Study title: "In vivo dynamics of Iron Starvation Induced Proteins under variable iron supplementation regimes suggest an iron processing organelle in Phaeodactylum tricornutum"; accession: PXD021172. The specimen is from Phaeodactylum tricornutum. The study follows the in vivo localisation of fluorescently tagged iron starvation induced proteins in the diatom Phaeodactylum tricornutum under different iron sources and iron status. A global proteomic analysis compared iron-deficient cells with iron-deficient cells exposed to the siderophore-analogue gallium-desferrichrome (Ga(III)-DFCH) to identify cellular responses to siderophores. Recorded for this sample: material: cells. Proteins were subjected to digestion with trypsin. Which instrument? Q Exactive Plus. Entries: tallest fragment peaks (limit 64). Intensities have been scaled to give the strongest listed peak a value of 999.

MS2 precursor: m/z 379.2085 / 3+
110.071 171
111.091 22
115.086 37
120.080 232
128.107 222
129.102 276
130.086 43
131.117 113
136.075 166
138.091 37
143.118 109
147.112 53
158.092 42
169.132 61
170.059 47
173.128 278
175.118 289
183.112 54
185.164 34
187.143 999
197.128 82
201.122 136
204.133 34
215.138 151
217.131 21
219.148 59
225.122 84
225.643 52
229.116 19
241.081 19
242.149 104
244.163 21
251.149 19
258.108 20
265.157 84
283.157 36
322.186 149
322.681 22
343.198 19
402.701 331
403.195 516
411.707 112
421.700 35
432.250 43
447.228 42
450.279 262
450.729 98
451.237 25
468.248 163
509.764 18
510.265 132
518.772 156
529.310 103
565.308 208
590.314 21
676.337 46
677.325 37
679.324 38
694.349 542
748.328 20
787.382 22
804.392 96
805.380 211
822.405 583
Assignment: VTLQEDKFR
Probability correct: 99%
Runners-up: none
Formula: C50H82N14O16
Mass error: +0.3 ppm
Matched intensity: 72%
Bond coverage: 8 of 8
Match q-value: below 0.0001
Source protein: Uncharacterized protein (PTTT1_LOCUS765, A0A8J9WZ54)
Protein positions: 89-97
Taxon: Phaeodactylum tricornutum
Explained peaks: 120.08 immonium F; 158.09 y1-NH3; 173.13 a2; 175.12 y1; 183.11 b2-H2O; 187.14 TL-CO internal; 197.13 TL-H2O internal; 201.12 b2; 215.14 TL internal; 217.13 y3-NH3^2; 225.64 y3^2; 242.15 LQ internal; 258.11 QE internal; 283.16 y4^2; 322.19 y2; 343.20 TLQ internal; 402.70 y6-H2O^2; 403.20 y6-NH3^2; 411.71 y6^2; 450.28 y3; 468.25 y7^2; 509.76 y8-H2O^2; 518.77 y8^2; 565.31 y4; 676.34 y5-H2O; 677.33 y5-NH3; 694.35 y5; 804.39 y6-H2O; 805.38 y6-NH3; 822.41 y6